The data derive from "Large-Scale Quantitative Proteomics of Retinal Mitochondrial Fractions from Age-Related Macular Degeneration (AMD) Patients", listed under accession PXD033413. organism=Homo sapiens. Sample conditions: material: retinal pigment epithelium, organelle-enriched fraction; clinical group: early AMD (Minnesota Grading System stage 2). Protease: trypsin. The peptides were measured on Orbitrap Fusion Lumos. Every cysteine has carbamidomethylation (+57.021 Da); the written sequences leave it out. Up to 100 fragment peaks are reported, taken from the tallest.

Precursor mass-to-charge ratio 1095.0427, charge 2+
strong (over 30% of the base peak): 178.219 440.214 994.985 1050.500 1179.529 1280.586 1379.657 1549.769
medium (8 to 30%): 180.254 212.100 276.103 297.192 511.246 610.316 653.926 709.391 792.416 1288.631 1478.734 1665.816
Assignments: {"y10": 1050.500, "y11 +E": 1179.529, "y12 +T": 1280.586, "y13 +V": 1379.657, "y14 +V": 1478.734, "y15 +A": 1549.769, "y20^2": 994.985, "b9-H2O": 792.416, "internal-PGGLD": 440.214}
Putative peptide: SLPGGLDAVVTEGGENFSVGQR
Assignment confidence: fairly high
Modifications: none; Chemical formula: C93H149N27O34; Monoisotopic mass: 2188.0760 Da; Share of listed intensity explained: 66%; Bond coverage: 7 of 21; Species: Homo sapiens; Order not shown by the fragments: S1-L2, P3-D7, G13-R22